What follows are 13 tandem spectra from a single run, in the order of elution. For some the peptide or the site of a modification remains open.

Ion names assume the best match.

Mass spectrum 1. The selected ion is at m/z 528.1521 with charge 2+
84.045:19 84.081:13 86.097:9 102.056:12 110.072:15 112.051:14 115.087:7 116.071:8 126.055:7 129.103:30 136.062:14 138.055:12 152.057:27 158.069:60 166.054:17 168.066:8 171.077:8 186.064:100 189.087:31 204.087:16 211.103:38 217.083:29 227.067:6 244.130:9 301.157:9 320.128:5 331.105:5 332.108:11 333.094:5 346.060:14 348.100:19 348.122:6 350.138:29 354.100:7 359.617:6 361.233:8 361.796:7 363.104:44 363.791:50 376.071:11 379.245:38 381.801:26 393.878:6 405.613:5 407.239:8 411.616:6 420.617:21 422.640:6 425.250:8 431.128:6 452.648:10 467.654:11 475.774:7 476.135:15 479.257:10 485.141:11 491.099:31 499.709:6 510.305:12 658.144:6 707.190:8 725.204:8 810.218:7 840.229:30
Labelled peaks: none
Likeliest peptide: no confident match
Precursor neutral mass: 1054.290 Da

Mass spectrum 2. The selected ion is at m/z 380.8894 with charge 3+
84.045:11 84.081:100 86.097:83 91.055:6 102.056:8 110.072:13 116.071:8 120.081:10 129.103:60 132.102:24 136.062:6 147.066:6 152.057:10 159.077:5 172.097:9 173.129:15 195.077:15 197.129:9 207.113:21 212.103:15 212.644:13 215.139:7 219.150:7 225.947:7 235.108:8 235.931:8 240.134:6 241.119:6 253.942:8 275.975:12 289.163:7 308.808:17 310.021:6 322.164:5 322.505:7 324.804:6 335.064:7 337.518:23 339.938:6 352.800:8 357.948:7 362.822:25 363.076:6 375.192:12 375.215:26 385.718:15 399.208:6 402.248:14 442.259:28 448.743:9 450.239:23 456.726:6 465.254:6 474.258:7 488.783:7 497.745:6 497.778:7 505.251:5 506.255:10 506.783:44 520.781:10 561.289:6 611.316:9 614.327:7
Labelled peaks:
mz,ion
132.102,y1+
402.248,y3+
614.327,y5+
385.718,y6++
442.259,y7++
506.783,y8++
497.778,y8-H2O++
240.134,b2-H2O+
241.119,b2-NH3+
375.215,parent-NH3+++
84.045,E-H2O immonium
84.081,K-NH3 immonium
86.097,L/I immonium
102.056,E immonium
Likeliest peptide: KELRPDNRL
Conf.: 99%
Alternatives: none
Formula: C48H85N17O15
Calculated mass: 1139.6411 Da
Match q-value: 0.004
Species: Homo sapiens
Precursor neutral mass: 1139.646 Da

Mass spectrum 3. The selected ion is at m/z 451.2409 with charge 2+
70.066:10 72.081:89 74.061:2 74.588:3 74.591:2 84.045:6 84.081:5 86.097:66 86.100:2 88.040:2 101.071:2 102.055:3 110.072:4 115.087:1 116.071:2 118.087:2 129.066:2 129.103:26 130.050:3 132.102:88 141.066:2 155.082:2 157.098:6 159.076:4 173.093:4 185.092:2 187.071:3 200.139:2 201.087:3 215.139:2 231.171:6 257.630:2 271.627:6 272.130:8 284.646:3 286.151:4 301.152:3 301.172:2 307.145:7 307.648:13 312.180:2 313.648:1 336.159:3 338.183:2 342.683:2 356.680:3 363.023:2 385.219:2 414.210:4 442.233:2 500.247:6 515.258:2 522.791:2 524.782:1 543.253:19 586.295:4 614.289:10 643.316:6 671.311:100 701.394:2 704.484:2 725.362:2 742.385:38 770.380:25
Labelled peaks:
mz,ion
132.102,y1+
231.171,y2+
286.151,b2+
414.210,b3+
543.253,b4+
272.130,b4++
614.289,b5+
307.648,b5++
671.311,b6+
336.159,b6++
770.380,b7+
515.258,a4+
586.295,a5+
643.316,a6+
742.385,a7+
442.233,parent-H2O++
129.066,internal AG
129.103,internal GV-CO
157.098,internal GV
173.093,internal EA-CO
201.087,internal EA
72.081,V immonium
84.045,E-H2O immonium
86.097,L/I immonium
101.071,Q immonium
102.055,E immonium
Likeliest peptide: REQEAGVL
Conf.: 90%
Alternatives: none
Formula: C37H64N12O14
Calculated mass: 900.4665 Da
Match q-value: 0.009
Species: Homo sapiens
Precursor neutral mass: 900.467 Da

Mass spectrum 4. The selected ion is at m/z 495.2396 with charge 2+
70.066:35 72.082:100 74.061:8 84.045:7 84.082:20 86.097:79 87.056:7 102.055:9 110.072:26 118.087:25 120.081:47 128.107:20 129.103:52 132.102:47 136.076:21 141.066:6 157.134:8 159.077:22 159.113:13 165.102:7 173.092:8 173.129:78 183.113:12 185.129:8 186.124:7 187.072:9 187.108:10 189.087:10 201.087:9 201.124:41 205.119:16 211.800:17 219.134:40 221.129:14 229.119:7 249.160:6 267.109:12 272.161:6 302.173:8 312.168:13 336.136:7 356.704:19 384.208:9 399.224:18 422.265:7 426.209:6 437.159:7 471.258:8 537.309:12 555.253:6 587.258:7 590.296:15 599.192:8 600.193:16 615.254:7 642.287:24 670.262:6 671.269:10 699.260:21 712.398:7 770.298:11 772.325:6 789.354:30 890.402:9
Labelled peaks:
mz,ion
118.087,y1+
312.168,y3+
426.209,y4+
555.253,y5+
642.287,y6+
789.354,y7+
890.402,y8+
201.124,b2+
772.325,y7-NH3+
183.113,b2-H2O+
173.129,a2+
72.082,V immonium
74.061,T immonium
84.045,E-H2O immonium
87.056,N immonium
102.055,E immonium
110.072,H immonium
120.081,F immonium
Likeliest peptide: VTFSENHGV
Conf.: 99%
Alternatives: none
Formula: C43H64N12O15
Calculated mass: 988.4614 Da
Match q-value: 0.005
Species: Homo sapiens
Precursor neutral mass: 988.465 Da

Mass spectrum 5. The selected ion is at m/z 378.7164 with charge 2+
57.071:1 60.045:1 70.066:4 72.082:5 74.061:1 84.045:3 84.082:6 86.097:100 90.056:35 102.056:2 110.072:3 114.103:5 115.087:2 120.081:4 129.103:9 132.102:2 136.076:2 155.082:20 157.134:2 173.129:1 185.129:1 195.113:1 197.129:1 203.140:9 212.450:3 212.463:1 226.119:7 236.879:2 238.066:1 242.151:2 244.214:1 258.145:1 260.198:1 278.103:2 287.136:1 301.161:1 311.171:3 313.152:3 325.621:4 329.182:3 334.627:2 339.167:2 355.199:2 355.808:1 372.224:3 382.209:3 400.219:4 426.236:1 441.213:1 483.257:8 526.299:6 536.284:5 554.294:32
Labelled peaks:
mz,ion
90.056,y1+
203.140,y2+
185.129,b2+
242.151,b3+
329.182,b4+
426.236,b5+
483.257,b6+
554.294,b7+
311.171,b4-H2O+
536.284,b7-H2O+
157.134,a2+
526.299,a7+
155.082,internal PG
226.119,internal PGA
258.145,internal LGS
313.152,internal SPGA
355.199,internal LGSP
60.045,S immonium
70.066,P immonium
86.097,L/I immonium
Likeliest peptide: ALGSPGALA
Conf.: 80%
Alternatives: EKPAGAIA (prob. 15%)
Precursor neutral mass: 755.418 Da

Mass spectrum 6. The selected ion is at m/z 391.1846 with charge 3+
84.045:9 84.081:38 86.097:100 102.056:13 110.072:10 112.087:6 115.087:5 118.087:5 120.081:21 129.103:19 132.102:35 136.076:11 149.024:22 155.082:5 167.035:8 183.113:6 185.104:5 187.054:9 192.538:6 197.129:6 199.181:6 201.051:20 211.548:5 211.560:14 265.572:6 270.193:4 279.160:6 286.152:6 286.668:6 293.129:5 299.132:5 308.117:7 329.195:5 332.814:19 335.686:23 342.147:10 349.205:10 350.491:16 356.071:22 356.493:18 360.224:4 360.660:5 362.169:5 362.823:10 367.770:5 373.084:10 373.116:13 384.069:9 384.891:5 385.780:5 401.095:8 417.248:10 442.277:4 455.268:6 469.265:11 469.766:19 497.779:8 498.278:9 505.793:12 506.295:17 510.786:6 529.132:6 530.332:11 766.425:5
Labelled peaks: none
Likeliest peptide: no reliable match
Precursor neutral mass: 1170.532 Da

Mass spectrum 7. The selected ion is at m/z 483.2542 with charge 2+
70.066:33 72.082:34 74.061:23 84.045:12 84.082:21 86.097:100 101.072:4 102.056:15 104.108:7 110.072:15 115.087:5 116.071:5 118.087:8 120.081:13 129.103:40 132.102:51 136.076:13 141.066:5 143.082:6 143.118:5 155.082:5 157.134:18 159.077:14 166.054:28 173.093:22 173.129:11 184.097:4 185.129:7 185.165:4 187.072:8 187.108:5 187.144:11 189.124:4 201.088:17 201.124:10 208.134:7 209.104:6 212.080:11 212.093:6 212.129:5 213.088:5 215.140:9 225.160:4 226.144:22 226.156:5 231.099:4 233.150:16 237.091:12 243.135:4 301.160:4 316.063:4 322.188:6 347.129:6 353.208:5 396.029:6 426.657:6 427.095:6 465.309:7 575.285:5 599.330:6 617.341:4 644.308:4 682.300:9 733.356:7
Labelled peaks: none
Likeliest peptide: no reliable match
Precursor neutral mass: 964.494 Da

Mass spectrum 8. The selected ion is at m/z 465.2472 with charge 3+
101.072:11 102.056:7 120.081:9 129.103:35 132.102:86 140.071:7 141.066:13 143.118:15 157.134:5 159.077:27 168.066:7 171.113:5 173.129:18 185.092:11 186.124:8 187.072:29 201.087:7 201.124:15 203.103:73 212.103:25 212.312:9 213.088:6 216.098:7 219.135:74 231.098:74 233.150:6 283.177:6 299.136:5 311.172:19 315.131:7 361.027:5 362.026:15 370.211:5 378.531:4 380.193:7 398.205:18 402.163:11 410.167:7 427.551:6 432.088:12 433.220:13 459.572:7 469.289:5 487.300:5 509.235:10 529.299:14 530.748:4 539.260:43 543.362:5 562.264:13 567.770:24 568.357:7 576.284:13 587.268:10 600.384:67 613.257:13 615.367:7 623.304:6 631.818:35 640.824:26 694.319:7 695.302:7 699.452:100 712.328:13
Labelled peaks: none
Likeliest peptide: unassigned
Precursor neutral mass: 1392.720 Da

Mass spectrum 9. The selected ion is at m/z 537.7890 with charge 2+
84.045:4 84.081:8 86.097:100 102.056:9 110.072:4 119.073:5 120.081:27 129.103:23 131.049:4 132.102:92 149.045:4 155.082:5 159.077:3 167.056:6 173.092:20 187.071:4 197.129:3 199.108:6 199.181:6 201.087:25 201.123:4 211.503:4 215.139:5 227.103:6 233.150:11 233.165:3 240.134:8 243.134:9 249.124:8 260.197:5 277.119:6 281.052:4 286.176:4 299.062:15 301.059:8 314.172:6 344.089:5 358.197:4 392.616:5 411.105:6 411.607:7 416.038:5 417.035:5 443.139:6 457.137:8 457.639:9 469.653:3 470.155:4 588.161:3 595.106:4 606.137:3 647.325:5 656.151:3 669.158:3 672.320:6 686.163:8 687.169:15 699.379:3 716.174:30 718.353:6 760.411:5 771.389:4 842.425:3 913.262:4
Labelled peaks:
mz,ion
132.102,y1+
233.150,y2+
672.320,b6+
771.389,b7+
842.425,b8+
215.139,y2-H2O+
286.176,y3-H2O+
240.134,b2-H2O+
84.045,E-H2O immonium
84.081,K-NH3 immonium
86.097,L/I immonium
102.056,E immonium
Likeliest peptide: KEADLDVATI
Conf.: 85%
Alternatives: something unlisted (prob. 15%)
Formula: C46H79N11O18
Calculated mass: 1073.5605 Da
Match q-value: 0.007
Species: Homo sapiens
Precursor neutral mass: 1073.563 Da

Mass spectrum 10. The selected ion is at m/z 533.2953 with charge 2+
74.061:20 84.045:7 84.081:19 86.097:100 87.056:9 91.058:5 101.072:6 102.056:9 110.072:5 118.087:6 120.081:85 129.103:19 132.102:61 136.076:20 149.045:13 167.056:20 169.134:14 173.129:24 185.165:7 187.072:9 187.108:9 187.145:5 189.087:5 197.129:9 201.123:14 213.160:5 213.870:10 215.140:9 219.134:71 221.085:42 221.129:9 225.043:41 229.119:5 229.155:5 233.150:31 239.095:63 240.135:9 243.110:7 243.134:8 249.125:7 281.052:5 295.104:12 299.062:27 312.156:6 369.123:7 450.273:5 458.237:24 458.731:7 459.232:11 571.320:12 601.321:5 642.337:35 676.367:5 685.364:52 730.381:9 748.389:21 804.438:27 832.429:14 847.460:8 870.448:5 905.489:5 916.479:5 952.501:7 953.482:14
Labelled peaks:
mz,ion
132.102,y1+
219.134,y2+
601.321,b5+
748.389,b6+
847.460,b7+
201.123,y2-H2O+
240.135,b2-H2O+
730.381,b6-H2O+
916.479,b8-H2O+
459.232,b8-NH3++
74.061,T immonium
84.045,E-H2O immonium
84.081,K-NH3 immonium
86.097,L/I immonium
102.056,E immonium
120.081,F immonium
Likeliest peptide: KEIETFVSL
Conf.: 90%
Alternatives: none
Formula: C49H80N10O16
Calculated mass: 1064.5754 Da
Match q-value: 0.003
Species: Homo sapiens
Precursor neutral mass: 1064.576 Da
Probably mixed in: RVSDINFTL (2+, m/z 532.79): y2+ 233.150, b4+ 458.237, b5+ 571.320, b6+ 685.364, b7+ 832.429

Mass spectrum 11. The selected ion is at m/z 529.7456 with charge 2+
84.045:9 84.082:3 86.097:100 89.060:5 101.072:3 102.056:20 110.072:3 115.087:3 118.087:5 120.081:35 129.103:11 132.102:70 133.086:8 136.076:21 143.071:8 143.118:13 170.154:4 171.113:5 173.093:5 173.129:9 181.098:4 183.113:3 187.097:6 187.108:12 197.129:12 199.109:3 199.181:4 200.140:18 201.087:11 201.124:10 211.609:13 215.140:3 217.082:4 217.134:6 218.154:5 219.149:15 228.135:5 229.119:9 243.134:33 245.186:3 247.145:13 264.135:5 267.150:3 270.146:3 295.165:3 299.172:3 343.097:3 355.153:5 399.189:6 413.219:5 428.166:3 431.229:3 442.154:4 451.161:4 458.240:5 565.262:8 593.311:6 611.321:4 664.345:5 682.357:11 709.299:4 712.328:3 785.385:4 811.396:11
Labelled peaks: none
Likeliest peptide: no peptide assigned
Precursor neutral mass: 1057.477 Da

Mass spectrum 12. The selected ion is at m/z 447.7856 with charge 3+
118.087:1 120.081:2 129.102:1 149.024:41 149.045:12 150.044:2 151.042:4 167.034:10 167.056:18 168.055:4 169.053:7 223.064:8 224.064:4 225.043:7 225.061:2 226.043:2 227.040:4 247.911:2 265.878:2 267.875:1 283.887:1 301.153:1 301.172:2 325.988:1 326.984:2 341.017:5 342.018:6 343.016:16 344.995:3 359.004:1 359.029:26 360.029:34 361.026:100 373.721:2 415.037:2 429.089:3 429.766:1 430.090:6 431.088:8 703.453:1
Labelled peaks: none
Likeliest peptide: unidentified
Precursor neutral mass: 1340.335 Da

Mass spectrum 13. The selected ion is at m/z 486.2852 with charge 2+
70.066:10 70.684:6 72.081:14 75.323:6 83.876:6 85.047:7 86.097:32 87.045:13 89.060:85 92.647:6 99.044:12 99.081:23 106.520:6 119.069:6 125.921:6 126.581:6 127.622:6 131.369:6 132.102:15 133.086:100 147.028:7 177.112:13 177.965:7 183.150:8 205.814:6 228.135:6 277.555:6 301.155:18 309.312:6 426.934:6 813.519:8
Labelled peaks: none
Likeliest peptide: no reliable match
Precursor neutral mass: 970.556 Da

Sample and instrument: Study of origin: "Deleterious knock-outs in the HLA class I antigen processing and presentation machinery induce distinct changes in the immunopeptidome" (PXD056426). Sample species: Homo sapiens. Experimental condition: strain: HAP1; material: cultured cells; extract: HLA class I immunopeptides (W6/32 immunoprecipitation). There was no protease digestion in this experiment. Fragmentation by HCD; spectra measured on Q Exactive HF.